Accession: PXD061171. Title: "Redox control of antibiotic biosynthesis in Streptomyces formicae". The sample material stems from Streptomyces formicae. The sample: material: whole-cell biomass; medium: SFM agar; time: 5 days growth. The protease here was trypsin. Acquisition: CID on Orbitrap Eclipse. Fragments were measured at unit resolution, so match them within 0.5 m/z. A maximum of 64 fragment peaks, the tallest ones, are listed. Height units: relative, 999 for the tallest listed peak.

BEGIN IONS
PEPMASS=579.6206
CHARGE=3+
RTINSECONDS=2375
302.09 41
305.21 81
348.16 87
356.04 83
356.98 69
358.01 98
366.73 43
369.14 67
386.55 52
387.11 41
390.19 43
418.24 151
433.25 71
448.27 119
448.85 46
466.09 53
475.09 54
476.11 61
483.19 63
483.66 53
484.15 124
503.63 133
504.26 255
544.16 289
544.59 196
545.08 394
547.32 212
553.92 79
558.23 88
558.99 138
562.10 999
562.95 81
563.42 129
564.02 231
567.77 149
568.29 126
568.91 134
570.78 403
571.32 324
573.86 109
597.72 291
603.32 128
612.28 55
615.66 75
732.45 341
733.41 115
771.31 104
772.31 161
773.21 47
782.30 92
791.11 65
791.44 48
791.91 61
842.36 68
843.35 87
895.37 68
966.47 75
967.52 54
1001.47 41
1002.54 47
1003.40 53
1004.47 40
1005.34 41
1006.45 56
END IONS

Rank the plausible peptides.
#1 (tmtpro)-QAVEYAC(cam)QNGHR: 0.99

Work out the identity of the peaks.
- b4, 732.45
- b2, 504.26
- b7^2+, 564.02
- y9^2+, 567.77
- y8^2+, 503.63
- b3, 603.32
- b6^2+, 484.15
- b4 isotope, 733.41
- prec-H2O^3+, 573.86
- y6, 771.31
- b11^2+, 782.30
- b6, 966.47
- b1, 433.25
- y7, 842.36
- b5, 895.37
- y3, 369.14
- y4, 483.19
- b6 isotope, 967.52
- y8, 1005.34